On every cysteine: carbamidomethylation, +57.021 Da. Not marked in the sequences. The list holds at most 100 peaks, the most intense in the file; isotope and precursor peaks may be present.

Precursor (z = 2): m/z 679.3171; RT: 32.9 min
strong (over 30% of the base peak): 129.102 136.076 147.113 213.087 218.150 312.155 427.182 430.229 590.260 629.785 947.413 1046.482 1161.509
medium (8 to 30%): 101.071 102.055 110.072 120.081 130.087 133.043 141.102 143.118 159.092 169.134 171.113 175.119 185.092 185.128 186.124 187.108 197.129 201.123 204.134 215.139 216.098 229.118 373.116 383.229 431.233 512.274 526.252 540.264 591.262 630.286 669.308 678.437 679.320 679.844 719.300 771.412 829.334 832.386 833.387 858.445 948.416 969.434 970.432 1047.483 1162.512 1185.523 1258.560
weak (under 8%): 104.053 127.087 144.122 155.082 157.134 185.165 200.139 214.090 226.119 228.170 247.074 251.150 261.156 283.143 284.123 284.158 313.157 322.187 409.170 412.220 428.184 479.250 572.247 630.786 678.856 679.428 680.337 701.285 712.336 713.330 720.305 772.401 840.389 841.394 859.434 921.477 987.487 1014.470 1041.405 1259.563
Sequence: VPDVDLECPDAK
Estimated confidence: 99%
Modified residues: only the fixed ones
Chemical formula: C57H92N14O22S
Mass error: -2.6 ppm
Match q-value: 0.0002
Neutral mass: 1356.620 Da
Stretches of unproven order: P9-D10
Annotation: [(147.113, "y1"), (218.150, "y2"), (430.229, "y4"), (590.260, "y5"), (719.300, "y6"), (832.386, "y7"), (947.413, "y8"), (1046.482, "y9"), (1161.509, "y10"), (1258.560, "y11"), (629.785, "y11^2+"), (197.129, "b2"), (312.155, "b3"), (526.252, "b5"), (129.102, "y1-H2O"), (130.087, "y1-NH3"), (200.139, "y2-H2O"), (201.123, "y2-NH3"), (412.220, "y4-H2O"), (572.247, "y5-H2O"), (701.285, "y6-H2O"), (169.134, "a2"), (284.158, "a3"), (679.320, "precursor^2+"), (185.092, "internal PD-CO"), (213.087, "internal PD"), (229.118, "internal DL"), (284.123, "internal PDA"), (373.116, "internal CPD"), (427.182, "internal PDVD"), (540.264, "internal PDVDL"), (669.308, "internal PDVDLE"), (102.055, "E immonium"), (133.043, "C(cam) immonium"), (214.090, "internal PD M+1"), (313.157, "b3 M+1"), (428.184, "internal PDVD M+1"), (431.233, "y4 M+1"), (591.262, "y5 M+1"), (630.286, "y11^2+ M+1"), (630.786, "y11^2+ M+2"), (720.305, "y6 M+1"), (833.387, "y7 M+1"), (948.416, "y8 M+1"), (1047.483, "y9 M+1"), (1162.512, "y10 M+1"), (1259.563, "y11 M+1")]

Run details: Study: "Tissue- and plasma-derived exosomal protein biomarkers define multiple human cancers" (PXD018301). The study covers Homo sapiens and Mus musculus. Sample conditions: strain: 4T1 (breast cancer cell line); material: exosomes from cell culture supernatant; extract: sequential ultracentrifugation, tryptic digest. The protease here was trypsin. For these spectra the fragmentation method was HCD.